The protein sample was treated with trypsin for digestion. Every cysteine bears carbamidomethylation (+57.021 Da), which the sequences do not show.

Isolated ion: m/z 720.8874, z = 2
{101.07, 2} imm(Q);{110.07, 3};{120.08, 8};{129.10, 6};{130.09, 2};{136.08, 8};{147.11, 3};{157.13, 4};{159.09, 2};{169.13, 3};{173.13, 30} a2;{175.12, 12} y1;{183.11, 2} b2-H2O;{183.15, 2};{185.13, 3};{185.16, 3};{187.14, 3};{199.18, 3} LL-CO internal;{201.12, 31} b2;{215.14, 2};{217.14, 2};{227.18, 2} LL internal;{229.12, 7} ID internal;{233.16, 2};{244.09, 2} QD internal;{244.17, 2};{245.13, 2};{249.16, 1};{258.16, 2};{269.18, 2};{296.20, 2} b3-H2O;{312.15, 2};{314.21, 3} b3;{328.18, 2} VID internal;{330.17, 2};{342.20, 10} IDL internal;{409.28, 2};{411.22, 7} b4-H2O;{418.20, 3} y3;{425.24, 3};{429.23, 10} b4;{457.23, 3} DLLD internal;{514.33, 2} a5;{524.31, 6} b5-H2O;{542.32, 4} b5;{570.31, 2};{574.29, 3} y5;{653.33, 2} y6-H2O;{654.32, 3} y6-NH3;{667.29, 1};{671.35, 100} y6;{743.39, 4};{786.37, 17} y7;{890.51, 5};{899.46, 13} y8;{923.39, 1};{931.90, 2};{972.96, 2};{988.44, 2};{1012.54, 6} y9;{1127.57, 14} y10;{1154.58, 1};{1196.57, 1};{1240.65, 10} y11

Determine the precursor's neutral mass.
Take the m/z, subtract 1.00728, multiply what remains by 2, and you get 1439.760 Da.

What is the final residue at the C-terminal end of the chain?
Arginine, symbol R.

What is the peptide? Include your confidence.
TVIDLLDPGVQDR (prob. 0.99)

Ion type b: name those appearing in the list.
b2, b3, b4 and b5.